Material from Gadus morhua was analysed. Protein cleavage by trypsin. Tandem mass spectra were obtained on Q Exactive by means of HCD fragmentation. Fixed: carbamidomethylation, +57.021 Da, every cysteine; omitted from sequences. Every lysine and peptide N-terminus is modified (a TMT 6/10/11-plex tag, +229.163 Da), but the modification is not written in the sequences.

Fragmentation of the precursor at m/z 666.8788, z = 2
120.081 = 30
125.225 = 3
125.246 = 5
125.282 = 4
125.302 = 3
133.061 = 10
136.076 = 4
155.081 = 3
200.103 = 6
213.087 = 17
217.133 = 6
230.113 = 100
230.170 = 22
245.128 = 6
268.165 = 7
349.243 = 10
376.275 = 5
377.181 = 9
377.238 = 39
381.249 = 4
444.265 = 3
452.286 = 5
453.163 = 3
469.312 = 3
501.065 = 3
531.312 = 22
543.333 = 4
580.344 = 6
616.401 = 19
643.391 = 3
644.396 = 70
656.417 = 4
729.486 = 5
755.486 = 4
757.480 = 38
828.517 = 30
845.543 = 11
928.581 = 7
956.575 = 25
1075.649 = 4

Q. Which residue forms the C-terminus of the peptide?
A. Asparagine, symbol N.

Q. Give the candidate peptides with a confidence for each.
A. FPGILAQFPN
ID confidence: 0.99

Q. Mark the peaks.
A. 230.113 -> y2, 644.396 -> b4, 377.238 -> b1, 757.480 -> b5, 120.081 -> immonium F, 828.517 -> b6, 956.575 -> b7, 531.312 -> b3, 230.170 -> intact tag, 616.401 -> a4, 213.087 -> y2-NH3, 133.061 -> y1, 349.243 -> a1, 377.181 -> y3, 928.581 -> a7, 268.165 -> internal PGI, 217.133 -> internal FP-CO, 580.344 -> internal PGILAQ, 245.128 -> internal FP, 200.103 -> internal AQ, 729.486 -> a5, 452.286 -> internal PGILA, 381.249 -> internal PGIL, 155.081 -> internal PG

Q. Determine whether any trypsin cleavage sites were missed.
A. Zero.

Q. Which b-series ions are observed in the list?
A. b1, b3, b4, b5, b6 and b7.